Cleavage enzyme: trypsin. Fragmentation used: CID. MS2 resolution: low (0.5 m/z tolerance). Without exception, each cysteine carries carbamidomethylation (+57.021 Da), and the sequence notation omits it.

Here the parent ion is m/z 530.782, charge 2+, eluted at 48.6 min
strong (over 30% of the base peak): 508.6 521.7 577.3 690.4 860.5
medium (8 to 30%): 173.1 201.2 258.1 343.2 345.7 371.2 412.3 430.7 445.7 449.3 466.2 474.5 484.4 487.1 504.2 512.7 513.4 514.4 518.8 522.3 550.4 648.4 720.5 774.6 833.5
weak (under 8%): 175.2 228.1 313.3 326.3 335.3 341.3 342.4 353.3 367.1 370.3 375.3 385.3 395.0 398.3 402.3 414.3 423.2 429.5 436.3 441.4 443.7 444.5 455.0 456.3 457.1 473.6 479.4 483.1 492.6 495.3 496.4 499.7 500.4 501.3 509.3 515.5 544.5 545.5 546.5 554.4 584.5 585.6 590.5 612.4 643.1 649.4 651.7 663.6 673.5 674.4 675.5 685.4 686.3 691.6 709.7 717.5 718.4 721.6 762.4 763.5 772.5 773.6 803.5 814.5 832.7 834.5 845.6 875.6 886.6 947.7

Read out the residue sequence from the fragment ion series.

The precursor has m/z 530.782 and charge 2+, which gives a neutral mass of 1059.549 Da.

y series read C-terminus first; origin at water plus a proton (19.018):
y1 175.2: +156.2 = R
y2 335.3: +160.1 = C(+57.02)
y3 449.3: +114.0 = N
y4 577.3: +128.0 = K/Q
y5 690.4: +113.1 = L/I
y6 803.5: +113.1 = L/I
y7 860.5: +57.0 = G
Whole peptide (MH+) minus the last y ion: 200.1 = maybe A + E, or L/I + S, or T + V; order not shown

Stepping through the b ions from the N-terminus, beginning from a proton (1.007):
b2 201.2: +200.2 = maybe A + E, or L/I + S, or T + V; order not shown
b3 258.1: +56.9 = G
b4 371.2: +113.1 = L/I
b5 484.4: +113.2 = L/I
b6 612.4: +128.0 = K/Q
MH+ minus water minus the last b ion: 430.1 = a gap, not read here

Putting the steps together: <200.2>GLL(K/Q)NCR. This is not a full sequence. Leu and Ile weigh the same, so both are written L.

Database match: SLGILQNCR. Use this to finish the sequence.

200.2 Da is SL, whose residues add up to 200.116.
Its calculated mass is 1059.550 Da, and the precursor gives 1059.549.

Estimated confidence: very high, 99%
Assigned peaks: a2 (173.1), y1 (175.2), b2 (201.2), b3 (258.1), y2 (335.3), a4 (343.2), y5^2+ (345.7), b4-H2O (353.3), b4 (371.2), y7^2+ (430.7), y3 (449.3), b5 (484.4), p-H2O^2+ (521.7), y4 (577.3), b6 (612.4), y5 (690.4), y5 13C (691.6), y6 (803.5), y7 (860.5)